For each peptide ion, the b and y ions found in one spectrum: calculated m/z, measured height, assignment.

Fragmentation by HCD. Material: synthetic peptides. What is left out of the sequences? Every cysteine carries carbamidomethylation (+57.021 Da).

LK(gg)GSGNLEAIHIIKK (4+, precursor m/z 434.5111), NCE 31
peak_mz=130.102 | relInt=600 | ann=y3+++
peak_mz=147.113 | relInt=6899 | ann=y1+
peak_mz=178.618 | relInt=700 | ann=b2++
peak_mz=250.645 | relInt=300 | ann=b4++
peak_mz=275.208 | relInt=2600 | ann=y2+
peak_mz=279.156 | relInt=400 | ann=b5++
peak_mz=319.721 | relInt=3999 | ann=y5++
peak_mz=336.177 | relInt=600 | ann=b6++
peak_mz=355.566 | relInt=500 | ann=y9+++
peak_mz=356.229 | relInt=1600 | ann=b2+
peak_mz=376.263 | relInt=2000 | ann=y6++
peak_mz=388.292 | relInt=2600 | ann=y3+
peak_mz=411.782 | relInt=10000 | ann=y7++
peak_mz=412.223 | relInt=500 | ann=b11+++
peak_mz=413.251 | relInt=500 | ann=b3+
peak_mz=476.303 | relInt=6802 | ann=y8++
peak_mz=500.283 | relInt=900 | ann=b4+
peak_mz=501.376 | relInt=3000 | ann=y4+
peak_mz=532.845 | relInt=4500 | ann=y9++
peak_mz=541.318 | relInt=400 | ann=y14+++
peak_mz=557.304 | relInt=3301 | ann=b5+
peak_mz=589.866 | relInt=400 | ann=y10++
peak_mz=618.377 | relInt=6401 | ann=y11++
peak_mz=638.435 | relInt=5298 | ann=y5+
peak_mz=671.347 | relInt=6299 | ann=b6+
peak_mz=751.519 | relInt=1600 | ann=y6+
peak_mz=784.431 | relInt=900 | ann=b7+
peak_mz=822.556 | relInt=3201 | ann=y7+
peak_mz=951.599 | relInt=1000 | ann=y8+

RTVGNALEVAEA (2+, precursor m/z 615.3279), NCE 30
peak_mz=219.098 | relInt=900 | ann=y2+
peak_mz=290.135 | relInt=900 | ann=y3+
peak_mz=356.709 | relInt=1100 | ann=b7++
peak_mz=389.203 | relInt=200 | ann=y4+
peak_mz=421.230 | relInt=3701 | ann=b8++
peak_mz=470.764 | relInt=2100 | ann=b9++
peak_mz=506.283 | relInt=600 | ann=b10++
peak_mz=528.289 | relInt=300 | ann=b5+
peak_mz=599.326 | relInt=1899 | ann=b6+
peak_mz=712.410 | relInt=2100 | ann=b7+
peak_mz=841.453 | relInt=10000 | ann=b8+
peak_mz=940.521 | relInt=3701 | ann=b9+
peak_mz=1011.558 | relInt=3401 | ann=b10+

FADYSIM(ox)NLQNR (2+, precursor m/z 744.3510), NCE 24
peak_mz=175.119 | relInt=1300 | ann=y1+
peak_mz=219.113 | relInt=3101 | ann=b2+
peak_mz=289.162 | relInt=3501 | ann=y2+
peak_mz=334.140 | relInt=8799 | ann=b3+
peak_mz=417.220 | relInt=5200 | ann=y3+
peak_mz=452.737 | relInt=600 | ann=y7++
peak_mz=496.253 | relInt=700 | ann=y8++
peak_mz=497.203 | relInt=1500 | ann=b4+
peak_mz=530.305 | relInt=1899 | ann=y4+
peak_mz=577.785 | relInt=2600 | ann=y9++
peak_mz=584.235 | relInt=1700 | ann=b5+
peak_mz=635.298 | relInt=2400 | ann=y10++
peak_mz=644.347 | relInt=4299 | ann=y5+
peak_mz=670.817 | relInt=1000 | ann=y11++
peak_mz=697.319 | relInt=1600 | ann=b6+
peak_mz=791.383 | relInt=9902 | ann=y6+
peak_mz=844.355 | relInt=700 | ann=b7+
peak_mz=904.467 | relInt=5698 | ann=y7+
peak_mz=958.398 | relInt=500 | ann=b8+
peak_mz=991.499 | relInt=10000 | ann=y8+
peak_mz=1071.482 | relInt=1200 | ann=b9+
peak_mz=1154.562 | relInt=2800 | ann=y9+
peak_mz=1199.540 | relInt=700 | ann=b10+
peak_mz=1269.589 | relInt=3601 | ann=y10+
peak_mz=1313.583 | relInt=300 | ann=b11+
peak_mz=1340.626 | relInt=500 | ann=y11+

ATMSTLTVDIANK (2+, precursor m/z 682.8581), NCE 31
peak_mz=147.113 | relInt=2622 | ann=y1+
peak_mz=173.092 | relInt=3936 | ann=b2+
peak_mz=261.156 | relInt=3115 | ann=y2+
peak_mz=304.133 | relInt=656 | ann=b3+
peak_mz=332.193 | relInt=4590 | ann=y3+
peak_mz=391.165 | relInt=1147 | ann=b4+
peak_mz=445.277 | relInt=3115 | ann=y4+
peak_mz=560.304 | relInt=3936 | ann=y5+
peak_mz=659.372 | relInt=4263 | ann=y6+
peak_mz=760.420 | relInt=10000 | ann=y7+
peak_mz=873.504 | relInt=6230 | ann=y8+
peak_mz=974.552 | relInt=5244 | ann=y9+
peak_mz=1061.584 | relInt=7539 | ann=y10+
peak_mz=1192.624 | relInt=2622 | ann=y11+

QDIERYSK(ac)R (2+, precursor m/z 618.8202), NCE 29
peak_mz=175.119 | relInt=1500 | ann=y1+
peak_mz=244.093 | relInt=600 | ann=b2+
peak_mz=345.224 | relInt=200 | ann=y2+
peak_mz=357.177 | relInt=200 | ann=b3+
peak_mz=376.214 | relInt=1700 | ann=y5++
peak_mz=432.257 | relInt=600 | ann=y3+
peak_mz=497.277 | relInt=10000 | ann=y7++
peak_mz=531.764 | relInt=100 | ann=b8++
peak_mz=554.791 | relInt=300 | ann=y8++
peak_mz=595.320 | relInt=1200 | ann=y4+
peak_mz=642.321 | relInt=100 | ann=b5+
peak_mz=892.416 | relInt=400 | ann=b7+
peak_mz=1062.521 | relInt=1000 | ann=b8+

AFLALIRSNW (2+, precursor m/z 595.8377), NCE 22
peak_mz=205.097 | relInt=2600 | ann=y1+
peak_mz=219.113 | relInt=10000 | ann=b2+
peak_mz=319.140 | relInt=700 | ann=y2+
peak_mz=332.197 | relInt=8701 | ann=b3+
peak_mz=394.724 | relInt=500 | ann=y6++
peak_mz=403.234 | relInt=6299 | ann=b4+
peak_mz=406.172 | relInt=900 | ann=y3+
peak_mz=430.243 | relInt=100 | ann=y7++
peak_mz=486.785 | relInt=4500 | ann=y8++
peak_mz=493.793 | relInt=200 | ann=b9++
peak_mz=516.318 | relInt=4199 | ann=b5+
peak_mz=560.319 | relInt=600 | ann=y9++
peak_mz=562.273 | relInt=4700 | ann=y4+
peak_mz=629.402 | relInt=1100 | ann=b6+
peak_mz=675.357 | relInt=8701 | ann=y5+
peak_mz=785.503 | relInt=1400 | ann=b7+
peak_mz=788.441 | relInt=7402 | ann=y6+
peak_mz=859.478 | relInt=8799 | ann=y7+
peak_mz=872.535 | relInt=600 | ann=b8+
peak_mz=972.562 | relInt=4399 | ann=y8+
peak_mz=986.578 | relInt=1801 | ann=b9+

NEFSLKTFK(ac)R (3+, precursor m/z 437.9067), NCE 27
peak_mz=175.119 | relInt=500 | ann=y1+
peak_mz=244.093 | relInt=1400 | ann=b2+
peak_mz=246.650 | relInt=200 | ann=y3++
peak_mz=297.174 | relInt=400 | ann=y4++
peak_mz=345.224 | relInt=900 | ann=y2+
peak_mz=361.221 | relInt=2400 | ann=y5++
peak_mz=391.161 | relInt=200 | ann=b3+
peak_mz=417.763 | relInt=1700 | ann=y6++
peak_mz=461.279 | relInt=10000 | ann=y7++
peak_mz=492.293 | relInt=1801 | ann=y3+
peak_mz=534.814 | relInt=8398 | ann=y8++
peak_mz=593.341 | relInt=5000 | ann=y4+
peak_mz=599.335 | relInt=1899 | ann=y9++
peak_mz=721.436 | relInt=1801 | ann=y5+
peak_mz=834.520 | relInt=400 | ann=y6+
peak_mz=921.552 | relInt=300 | ann=y7+

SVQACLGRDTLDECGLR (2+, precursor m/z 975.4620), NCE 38
peak_mz=175.119 | relInt=4285 | ann=y1+
peak_mz=187.108 | relInt=1714 | ann=b2+
peak_mz=315.166 | relInt=2856 | ann=b3+
peak_mz=345.224 | relInt=857 | ann=y3+
peak_mz=386.203 | relInt=1714 | ann=b4+
peak_mz=505.255 | relInt=3142 | ann=y4+
peak_mz=546.234 | relInt=286 | ann=b5+
peak_mz=634.298 | relInt=10000 | ann=y5+
peak_mz=702.849 | relInt=571 | ann=y12++
peak_mz=749.325 | relInt=1143 | ann=y6+
peak_mz=818.383 | relInt=286 | ann=y14++
peak_mz=862.409 | relInt=857 | ann=y7+
peak_mz=872.441 | relInt=857 | ann=b8+
peak_mz=882.412 | relInt=286 | ann=y15++
peak_mz=963.456 | relInt=3713 | ann=y8+
peak_mz=987.468 | relInt=2285 | ann=b9+
peak_mz=1078.483 | relInt=1428 | ann=y9+
peak_mz=1088.515 | relInt=286 | ann=b10+
peak_mz=1201.599 | relInt=571 | ann=b11+
peak_mz=1316.626 | relInt=5713 | ann=b12+
peak_mz=1445.669 | relInt=1143 | ann=b13+
peak_mz=1662.721 | relInt=286 | ann=b15+

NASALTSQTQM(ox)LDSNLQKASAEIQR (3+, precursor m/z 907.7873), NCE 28
peak_mz=175.119 | relInt=3447 | ann=y1+
peak_mz=186.087 | relInt=10000 | ann=b2+
peak_mz=273.119 | relInt=2069 | ann=b3+
peak_mz=303.178 | relInt=1724 | ann=y2+
peak_mz=344.156 | relInt=5518 | ann=b4+
peak_mz=416.262 | relInt=2413 | ann=y3+
peak_mz=451.756 | relInt=1035 | ann=y8++
peak_mz=457.241 | relInt=2759 | ann=b5+
peak_mz=545.304 | relInt=2069 | ann=y4+
peak_mz=558.288 | relInt=2759 | ann=b6+
peak_mz=616.341 | relInt=2413 | ann=y5+
peak_mz=672.865 | relInt=1379 | ann=y12++
peak_mz=703.373 | relInt=5518 | ann=y6+
peak_mz=774.410 | relInt=7930 | ann=y7+
peak_mz=786.921 | relInt=1379 | ann=y14++
peak_mz=860.438 | relInt=2759 | ann=y15++
peak_mz=902.505 | relInt=7241 | ann=y8+
peak_mz=924.468 | relInt=1379 | ann=y16++
peak_mz=974.991 | relInt=5171 | ann=y17++
peak_mz=1039.021 | relInt=2069 | ann=y18++
peak_mz=1082.537 | relInt=4482 | ann=y19++
peak_mz=1143.648 | relInt=1379 | ann=y10+
peak_mz=1189.603 | relInt=2413 | ann=y21++
peak_mz=1225.121 | relInt=1379 | ann=y22++
peak_mz=1268.637 | relInt=1379 | ann=y23++
peak_mz=1344.723 | relInt=2413 | ann=y12+
peak_mz=1459.750 | relInt=1379 | ann=y13+

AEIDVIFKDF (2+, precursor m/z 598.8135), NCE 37
peak_mz=166.086 | relInt=1100 | ann=y1+
peak_mz=201.087 | relInt=10000 | ann=b2+
peak_mz=281.113 | relInt=800 | ann=y2+
peak_mz=314.171 | relInt=600 | ann=b3+
peak_mz=409.208 | relInt=5801 | ann=y3+
peak_mz=429.198 | relInt=1801 | ann=b4+
peak_mz=528.266 | relInt=600 | ann=b5+
peak_mz=556.277 | relInt=3999 | ann=y4+
peak_mz=669.361 | relInt=1600 | ann=y5+
peak_mz=768.429 | relInt=800 | ann=y6+
peak_mz=883.456 | relInt=900 | ann=y7+
peak_mz=996.540 | relInt=300 | ann=y8+
peak_mz=1031.541 | relInt=100 | ann=b9+

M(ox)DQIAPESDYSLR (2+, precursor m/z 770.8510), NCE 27
peak_mz=175.119 | relInt=200 | ann=y1+
peak_mz=263.070 | relInt=1200 | ann=b2+
peak_mz=375.235 | relInt=200 | ann=y3+
peak_mz=391.128 | relInt=4500 | ann=b3+
peak_mz=483.730 | relInt=400 | ann=y8++
peak_mz=504.212 | relInt=2700 | ann=b4+
peak_mz=538.298 | relInt=500 | ann=y4+
peak_mz=575.249 | relInt=2000 | ann=b5+
peak_mz=653.325 | relInt=100 | ann=y5+
peak_mz=740.357 | relInt=500 | ann=y6+
peak_mz=869.400 | relInt=200 | ann=y7+
peak_mz=966.453 | relInt=10000 | ann=y8+
peak_mz=1037.490 | relInt=6099 | ann=y9+
peak_mz=1150.574 | relInt=1600 | ann=y10+
peak_mz=1278.632 | relInt=200 | ann=y11+
peak_mz=1393.659 | relInt=100 | ann=y12+

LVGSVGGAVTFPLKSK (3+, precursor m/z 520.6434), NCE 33
peak_mz=147.113 | relInt=700 | ann=y1+
peak_mz=213.160 | relInt=6401 | ann=b2+
peak_mz=234.145 | relInt=2700 | ann=y2+
peak_mz=270.181 | relInt=800 | ann=b3+
peak_mz=286.692 | relInt=1300 | ann=y5++
peak_mz=357.213 | relInt=500 | ann=b4+
peak_mz=360.226 | relInt=400 | ann=y6++
peak_mz=362.240 | relInt=2400 | ann=y3+
peak_mz=410.750 | relInt=300 | ann=y7++
peak_mz=456.282 | relInt=100 | ann=b5+
peak_mz=460.284 | relInt=600 | ann=y8++
peak_mz=475.324 | relInt=700 | ann=y4+
peak_mz=495.803 | relInt=300 | ann=y9++
peak_mz=524.313 | relInt=800 | ann=y10++
peak_mz=552.824 | relInt=3501 | ann=y11++
peak_mz=570.325 | relInt=200 | ann=b7+
peak_mz=572.377 | relInt=10000 | ann=y5+
peak_mz=602.358 | relInt=1700 | ann=y12++
peak_mz=641.362 | relInt=300 | ann=b8+
peak_mz=645.874 | relInt=700 | ann=y13++
peak_mz=674.385 | relInt=4700 | ann=y14++
peak_mz=719.445 | relInt=2900 | ann=y6+
peak_mz=723.919 | relInt=900 | ann=y15++
peak_mz=820.493 | relInt=5498 | ann=y7+
peak_mz=919.561 | relInt=2700 | ann=y8+
peak_mz=990.598 | relInt=1100 | ann=y9+
peak_mz=1047.620 | relInt=1600 | ann=y10+
peak_mz=1104.641 | relInt=4299 | ann=y11+
peak_mz=1203.710 | relInt=200 | ann=y12+